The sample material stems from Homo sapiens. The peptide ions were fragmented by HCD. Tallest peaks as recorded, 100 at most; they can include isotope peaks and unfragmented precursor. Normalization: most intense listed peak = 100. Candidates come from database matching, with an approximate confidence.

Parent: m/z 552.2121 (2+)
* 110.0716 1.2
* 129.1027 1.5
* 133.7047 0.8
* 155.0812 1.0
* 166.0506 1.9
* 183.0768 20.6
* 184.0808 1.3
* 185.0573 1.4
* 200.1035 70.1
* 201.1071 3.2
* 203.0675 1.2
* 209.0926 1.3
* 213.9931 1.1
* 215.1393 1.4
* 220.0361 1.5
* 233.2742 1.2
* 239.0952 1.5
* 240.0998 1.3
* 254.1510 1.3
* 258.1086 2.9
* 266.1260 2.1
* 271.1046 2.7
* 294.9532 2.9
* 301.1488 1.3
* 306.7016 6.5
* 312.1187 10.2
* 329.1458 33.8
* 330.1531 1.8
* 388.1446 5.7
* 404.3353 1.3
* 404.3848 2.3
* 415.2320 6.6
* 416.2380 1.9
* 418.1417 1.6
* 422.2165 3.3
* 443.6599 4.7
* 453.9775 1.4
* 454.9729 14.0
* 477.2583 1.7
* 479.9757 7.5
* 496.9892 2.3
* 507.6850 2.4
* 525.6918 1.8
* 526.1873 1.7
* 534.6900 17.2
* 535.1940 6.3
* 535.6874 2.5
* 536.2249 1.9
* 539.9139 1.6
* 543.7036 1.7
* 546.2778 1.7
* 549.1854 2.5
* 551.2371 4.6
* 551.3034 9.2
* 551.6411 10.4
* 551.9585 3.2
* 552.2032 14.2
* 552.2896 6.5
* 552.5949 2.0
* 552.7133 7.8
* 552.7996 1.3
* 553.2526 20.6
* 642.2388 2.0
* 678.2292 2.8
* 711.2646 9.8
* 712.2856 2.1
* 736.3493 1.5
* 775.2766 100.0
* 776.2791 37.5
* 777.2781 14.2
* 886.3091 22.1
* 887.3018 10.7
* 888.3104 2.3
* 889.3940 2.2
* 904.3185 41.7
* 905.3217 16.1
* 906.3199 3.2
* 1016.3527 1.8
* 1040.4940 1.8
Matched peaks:
271.1046 → y2
418.1417 → y3
549.1854 → y4
678.2292 → y5
775.2766 → y6
388.1446 → y6^2+
904.3185 → y7
200.1035 → b2
329.1458 → b3
886.3091 → y7-H2O
443.6599 → y7-H2O^2+
507.6850 → y8-H2O^2+
183.0768 → b2-NH3
312.1187 → b3-NH3
301.1488 → a3
543.7036 → parent-NH3^2+
240.0998 → internal QE-H2O
258.1086 → internal QE
642.2388 → internal PEMM(ox)H
110.0716 → immonium H
184.0808 → b2-NH3 13C
201.1071 → b2 13C
776.2791 → y6 13C
777.2781 → y6 13C2
905.3217 → y7 13C
906.3199 → y7 13C2
Sequence: AQEPEMM(ox)HD
Confidence in the match: 90%
Next best: AQEPEM(ox)MHD (5%)
These differ only in where the modification sits.
Modified residues: oxidation on M7
Theoretical neutral mass: 1102.4059 Da
Backbone bonds with an ion: 6 of 8
Protein's organism: Homo sapiens
Neutral mass: 1102.410 Da
Stretches of unproven order: A1-Q2, H8-D9